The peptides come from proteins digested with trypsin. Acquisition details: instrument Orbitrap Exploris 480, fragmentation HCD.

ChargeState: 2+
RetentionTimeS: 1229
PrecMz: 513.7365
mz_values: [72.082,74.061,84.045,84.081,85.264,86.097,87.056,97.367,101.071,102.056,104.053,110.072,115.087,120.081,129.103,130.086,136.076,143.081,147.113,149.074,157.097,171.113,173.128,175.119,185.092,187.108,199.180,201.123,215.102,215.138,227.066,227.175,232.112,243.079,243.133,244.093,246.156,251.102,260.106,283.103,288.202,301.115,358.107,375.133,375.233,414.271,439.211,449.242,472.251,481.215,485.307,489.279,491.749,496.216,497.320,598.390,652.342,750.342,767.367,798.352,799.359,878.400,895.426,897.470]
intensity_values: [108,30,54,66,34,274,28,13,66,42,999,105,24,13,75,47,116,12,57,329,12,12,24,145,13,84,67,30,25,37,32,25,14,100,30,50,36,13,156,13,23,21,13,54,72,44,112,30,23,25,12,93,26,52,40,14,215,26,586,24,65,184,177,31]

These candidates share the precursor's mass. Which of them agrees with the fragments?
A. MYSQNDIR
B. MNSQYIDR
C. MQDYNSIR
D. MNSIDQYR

C - MQDYNSIR.

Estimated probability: 99%
Matched peaks:
104.053	immonium M
767.367	y(6)+
86.097	immonium L/I
652.342	y(5)+
878.400	y(7)-NH3+
895.426	y(7)+
260.106	b(2)+
175.119	y(1)+
136.076	immonium Y
439.211	y(7)-H2O++
243.079	b(2)-NH3+
489.279	y(4)+
375.233	y(3)+
101.071	immonium Q
375.133	b(3)+
84.045	immonium Q-NH3
244.093	int QD
201.123	int SI
87.056	immonium N
750.342	y(6)-NH3+
173.128	int SI-CO
288.202	y(2)+
472.251	y(4)-NH3+
232.112	a(2)+
358.107	b(3)-NH3+